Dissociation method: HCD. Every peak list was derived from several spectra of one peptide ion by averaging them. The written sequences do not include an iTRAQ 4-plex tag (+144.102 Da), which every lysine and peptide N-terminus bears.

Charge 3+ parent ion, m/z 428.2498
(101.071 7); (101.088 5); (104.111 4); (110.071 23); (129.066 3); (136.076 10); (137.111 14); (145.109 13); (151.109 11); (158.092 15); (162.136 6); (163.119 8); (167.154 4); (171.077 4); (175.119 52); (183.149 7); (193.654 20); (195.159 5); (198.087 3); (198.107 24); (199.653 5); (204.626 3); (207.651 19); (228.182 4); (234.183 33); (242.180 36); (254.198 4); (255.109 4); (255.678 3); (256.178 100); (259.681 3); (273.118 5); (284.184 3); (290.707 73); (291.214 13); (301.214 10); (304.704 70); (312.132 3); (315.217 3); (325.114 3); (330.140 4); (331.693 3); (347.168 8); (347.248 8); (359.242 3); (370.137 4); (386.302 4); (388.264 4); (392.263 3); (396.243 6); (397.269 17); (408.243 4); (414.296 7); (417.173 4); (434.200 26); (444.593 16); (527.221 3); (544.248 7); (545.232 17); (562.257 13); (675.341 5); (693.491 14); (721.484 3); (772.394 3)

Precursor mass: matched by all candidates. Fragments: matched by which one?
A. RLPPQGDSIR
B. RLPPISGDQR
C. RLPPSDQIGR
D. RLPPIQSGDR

Answer: D (RLPPIQSGDR). Compare the matched b and y ions: 9 for A, 11 for B, 9 for C and 13 for D.

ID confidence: very high
Annotated peaks:
ion	m/z
immonium Q	101.071
tag ion	145.109
b1^2	151.109
y1-NH3	158.092
y1	175.119
b2^2	207.651
b3^2	256.178
y2-NH3	273.118
b1	301.214
b4^2	304.704
y3-NH3	330.140
y3	347.168
a2	386.302
b2-NH3	397.269
b2	414.296
y4-NH3	417.173
y4	434.200
y5-H2O	544.248
y5-NH3	545.232
y5	562.257
y6	675.341
a5	693.491
b5	721.484
y7	772.394